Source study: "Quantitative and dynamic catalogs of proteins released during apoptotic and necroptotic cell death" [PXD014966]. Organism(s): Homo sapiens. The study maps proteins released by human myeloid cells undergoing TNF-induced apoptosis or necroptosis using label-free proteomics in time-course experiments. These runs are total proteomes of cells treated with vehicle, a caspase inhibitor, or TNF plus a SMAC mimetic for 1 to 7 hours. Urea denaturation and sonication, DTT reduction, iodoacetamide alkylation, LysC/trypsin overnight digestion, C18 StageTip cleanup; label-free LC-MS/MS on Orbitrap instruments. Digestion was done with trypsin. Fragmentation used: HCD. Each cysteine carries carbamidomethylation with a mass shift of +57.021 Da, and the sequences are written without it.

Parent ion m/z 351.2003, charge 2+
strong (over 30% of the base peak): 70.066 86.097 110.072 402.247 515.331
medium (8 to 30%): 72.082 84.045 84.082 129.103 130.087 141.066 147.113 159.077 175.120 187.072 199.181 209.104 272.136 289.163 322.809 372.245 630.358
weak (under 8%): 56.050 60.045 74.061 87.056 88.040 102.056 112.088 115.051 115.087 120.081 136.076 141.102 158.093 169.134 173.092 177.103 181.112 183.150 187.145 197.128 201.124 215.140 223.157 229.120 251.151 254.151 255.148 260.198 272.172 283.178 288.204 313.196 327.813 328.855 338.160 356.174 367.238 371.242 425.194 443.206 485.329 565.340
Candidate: EGLLGGR (confidence 0.85); anything else (confidence 0.15)
PTMs: none | Error: -1.1 ppm | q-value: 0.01 | Protein: Nuclear receptor subfamily 0 group B member 1 (NR0B1, P51843) | Observed mass: 700.386 Da | Order taken from the database: E1-G2
Ion assignments: 175.12 y1 +R | 289.16 y3 +GG | 402.25 y4 +L | 515.33 y5 +L | 187.07 b2 +EG | 158.09 y1-NH3 | 272.14 y3-NH3 | 102.06 a1 | 159.08 a2 | 84.05 imm(E-H2O) | 86.10 imm(L/I) | 112.09 imm(R-NH3)